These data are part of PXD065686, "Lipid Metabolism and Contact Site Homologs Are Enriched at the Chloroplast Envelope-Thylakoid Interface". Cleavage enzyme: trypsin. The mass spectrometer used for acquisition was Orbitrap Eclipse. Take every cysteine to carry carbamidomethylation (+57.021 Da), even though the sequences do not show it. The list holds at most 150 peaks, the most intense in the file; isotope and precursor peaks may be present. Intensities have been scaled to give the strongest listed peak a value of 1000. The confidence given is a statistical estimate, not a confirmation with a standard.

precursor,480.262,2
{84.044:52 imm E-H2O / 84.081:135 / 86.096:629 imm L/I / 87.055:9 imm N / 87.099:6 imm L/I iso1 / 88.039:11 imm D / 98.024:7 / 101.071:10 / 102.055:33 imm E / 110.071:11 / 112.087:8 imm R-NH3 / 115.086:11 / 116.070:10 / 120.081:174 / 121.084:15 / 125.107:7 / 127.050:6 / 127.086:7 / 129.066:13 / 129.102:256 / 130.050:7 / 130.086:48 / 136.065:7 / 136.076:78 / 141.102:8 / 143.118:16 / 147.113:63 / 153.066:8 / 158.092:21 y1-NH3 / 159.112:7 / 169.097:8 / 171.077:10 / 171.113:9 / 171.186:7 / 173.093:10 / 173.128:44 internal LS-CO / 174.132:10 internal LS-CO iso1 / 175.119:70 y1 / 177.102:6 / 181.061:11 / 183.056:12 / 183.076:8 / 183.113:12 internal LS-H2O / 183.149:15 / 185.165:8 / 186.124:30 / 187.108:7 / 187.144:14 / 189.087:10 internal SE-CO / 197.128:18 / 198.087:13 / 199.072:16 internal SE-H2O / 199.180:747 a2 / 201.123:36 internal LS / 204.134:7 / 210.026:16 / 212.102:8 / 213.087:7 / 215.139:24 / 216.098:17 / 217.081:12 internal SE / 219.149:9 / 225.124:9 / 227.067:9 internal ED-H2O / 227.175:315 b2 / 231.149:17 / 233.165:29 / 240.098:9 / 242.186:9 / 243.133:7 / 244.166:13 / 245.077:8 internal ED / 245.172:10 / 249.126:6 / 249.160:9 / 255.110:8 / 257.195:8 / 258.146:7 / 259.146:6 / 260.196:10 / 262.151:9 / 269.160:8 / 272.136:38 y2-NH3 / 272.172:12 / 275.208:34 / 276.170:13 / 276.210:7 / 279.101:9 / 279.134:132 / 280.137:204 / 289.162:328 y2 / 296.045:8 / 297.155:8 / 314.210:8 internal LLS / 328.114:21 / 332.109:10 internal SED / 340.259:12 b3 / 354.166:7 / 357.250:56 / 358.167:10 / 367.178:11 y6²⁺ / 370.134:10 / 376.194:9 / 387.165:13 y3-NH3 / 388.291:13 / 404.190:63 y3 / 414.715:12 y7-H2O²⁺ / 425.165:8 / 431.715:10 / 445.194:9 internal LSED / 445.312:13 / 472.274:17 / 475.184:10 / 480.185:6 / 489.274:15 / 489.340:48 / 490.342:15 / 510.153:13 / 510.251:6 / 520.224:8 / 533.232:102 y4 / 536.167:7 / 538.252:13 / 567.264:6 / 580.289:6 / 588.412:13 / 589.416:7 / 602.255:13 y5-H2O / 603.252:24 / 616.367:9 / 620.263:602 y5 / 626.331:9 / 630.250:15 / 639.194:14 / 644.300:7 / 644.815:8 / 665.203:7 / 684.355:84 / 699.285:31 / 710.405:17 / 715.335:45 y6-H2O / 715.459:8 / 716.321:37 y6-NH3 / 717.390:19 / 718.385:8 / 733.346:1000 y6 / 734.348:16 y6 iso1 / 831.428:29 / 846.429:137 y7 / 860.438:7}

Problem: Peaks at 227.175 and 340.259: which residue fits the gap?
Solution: Taking the difference yields 113.084, in agreement with leucine or isoleucine (L/I), residue mass 113.084.

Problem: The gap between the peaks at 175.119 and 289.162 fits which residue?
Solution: Measured gap 114.043 versus residue mass 114.043: a match to asparagine (N).

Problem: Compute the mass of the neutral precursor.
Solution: Neutral mass: 958.509 Da; formula: (m/z − 1.00728) × 2.

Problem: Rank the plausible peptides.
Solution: {"LLLSEDNR": 0.99}

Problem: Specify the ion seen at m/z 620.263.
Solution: That peak, m/z 620.263, is y5: the last 5 residues (SEDNR), charge 1+.

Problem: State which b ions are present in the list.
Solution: b2 and b3.